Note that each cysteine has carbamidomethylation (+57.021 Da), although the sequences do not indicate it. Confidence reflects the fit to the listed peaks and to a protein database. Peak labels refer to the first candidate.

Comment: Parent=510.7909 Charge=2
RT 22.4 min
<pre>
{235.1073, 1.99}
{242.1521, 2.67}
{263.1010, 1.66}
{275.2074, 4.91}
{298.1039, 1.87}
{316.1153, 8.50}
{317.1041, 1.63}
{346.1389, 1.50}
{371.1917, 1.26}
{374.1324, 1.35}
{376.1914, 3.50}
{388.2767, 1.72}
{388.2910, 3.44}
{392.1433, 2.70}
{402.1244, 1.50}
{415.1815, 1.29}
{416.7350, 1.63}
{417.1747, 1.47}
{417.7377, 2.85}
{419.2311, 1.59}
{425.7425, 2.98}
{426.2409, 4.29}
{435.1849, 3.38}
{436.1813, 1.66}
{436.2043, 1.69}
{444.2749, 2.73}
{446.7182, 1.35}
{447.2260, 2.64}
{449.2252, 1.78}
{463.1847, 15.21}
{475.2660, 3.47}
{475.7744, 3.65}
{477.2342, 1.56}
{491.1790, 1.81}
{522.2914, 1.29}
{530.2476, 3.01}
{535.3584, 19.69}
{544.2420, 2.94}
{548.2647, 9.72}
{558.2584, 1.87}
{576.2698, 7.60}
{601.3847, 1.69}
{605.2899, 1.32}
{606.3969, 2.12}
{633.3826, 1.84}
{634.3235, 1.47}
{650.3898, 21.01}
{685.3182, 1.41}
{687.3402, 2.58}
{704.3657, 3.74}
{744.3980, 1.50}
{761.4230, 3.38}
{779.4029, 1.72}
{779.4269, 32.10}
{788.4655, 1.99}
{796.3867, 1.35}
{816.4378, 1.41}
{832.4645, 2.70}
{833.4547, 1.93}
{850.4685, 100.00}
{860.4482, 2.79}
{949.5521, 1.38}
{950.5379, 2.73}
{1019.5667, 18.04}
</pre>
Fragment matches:
| m/z | ion |
|---|---|
| 275.2074 | y2+ |
| 388.2910 | y3+ |
| 535.3584 | y4+ |
| 650.3898 | y5+ |
| 779.4269 | y6+ |
| 850.4685 | y7+ |
| 425.7425 | y7++ |
| 949.5521 | y8+ |
| 475.2660 | y8++ |
| 242.1521 | b3+ |
| 371.1917 | b4+ |
| 761.4230 | y6-H2O+ |
| 832.4645 | y7-H2O+ |
| 833.4547 | y7-NH3+ |
| 416.7350 | y7-H2O++ |
| 235.1073 | DF-CO internal |
| 263.1010 | DF internal |
| 298.1039 | AED-H2O internal |
| 316.1153 | AED internal |
| 374.1324 | EDF-H2O internal |
| 392.1433 | EDF internal |
| 415.1815 | VAED internal |
| 463.1847 | AEDF internal |
Rank 1: AVAEDFLKK (99%)
Theoretical neutral mass: 1019.5651 Da
Precursor mass error: +2.1 ppm
Protein match: ABC transporter, periplasmic substrate-binding protein, hypothetical (BruAb1_0220, Q57FF5)
Residues: 291-299
Organism: Brucella abortus
Precursor neutral mass: 1019.567 Da
Order not fixed by the main ion series: none

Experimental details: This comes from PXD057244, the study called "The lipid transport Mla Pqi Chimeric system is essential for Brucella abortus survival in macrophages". Sample source (organism): Brucella abortus. Sample conditions: material: cell lysate; extract: Strep-tag affinity pull-down of MpcA (MagStrep XT beads). Proteins were cut into peptides with trypsin. The mass spectrometer was timsTOF Pro.